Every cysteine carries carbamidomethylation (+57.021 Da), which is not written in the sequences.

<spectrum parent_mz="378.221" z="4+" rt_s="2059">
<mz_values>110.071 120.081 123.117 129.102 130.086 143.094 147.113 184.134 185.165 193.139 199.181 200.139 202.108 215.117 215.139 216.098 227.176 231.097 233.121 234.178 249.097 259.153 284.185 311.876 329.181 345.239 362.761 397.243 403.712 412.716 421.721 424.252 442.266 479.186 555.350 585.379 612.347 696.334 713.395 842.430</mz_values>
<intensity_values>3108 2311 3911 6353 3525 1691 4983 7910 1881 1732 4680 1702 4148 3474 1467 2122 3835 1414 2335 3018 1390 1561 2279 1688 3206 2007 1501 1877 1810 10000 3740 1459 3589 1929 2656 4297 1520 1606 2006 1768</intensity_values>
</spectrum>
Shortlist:
1. IITNLIETEHAKK: high, 99%
Elemental formula: C67H116N18O21 | Calculated monoisotopic mass: 1508.8562 Da | Intensity explained: 48% | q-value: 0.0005 | Protein match: Protein RED1 (RED1, P14291) | Taxon: Saccharomyces cerevisiae | Stretches of unproven order: T3-N4, E9-K12
Peak annotations: 147.113 is y1 | 612.347 is y5 | 713.395 is y6 | 842.430 is y7 | 421.721 is y7^2 | 227.176 is b2 | 442.266 is b4 | 555.350 is b5 | 129.102 is y1-H2O | 130.086 is y1-NH3 | 412.716 is y7-H2O^2 | 424.252 is b4-H2O | 199.181 is a2 | 329.181 is int ITN | 110.071 is immonium H

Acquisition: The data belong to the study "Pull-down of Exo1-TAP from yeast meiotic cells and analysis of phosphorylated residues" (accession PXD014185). The sample under study is from Saccharomyces cerevisiae. Study of how the Cdc5 kinase phosphorylates the nuclease Exo1 during meiotic recombination in budding yeast. TAP-tagged Exo1 was pulled down from synchronous ndt80-deleted meiotic cells after induction of CDC5, and the gel band was analysed to map phosphorylated residues. Sample conditions: strain: VBD2070; material: meiotic cells; genotype: ndt80 deletion, Exo1-TAP, inducible CDC5; treatment: CDC5 induction; time: 8 h 15 min in meiosis (1 h 15 min after CDC5 induction); medium: sporulation medium; extract: Exo1-TAP pull-down, excised gel band. Digestion of the proteins employed trypsin. Acquisition details: instrument Q Exactive HF-X, fragmentation HCD.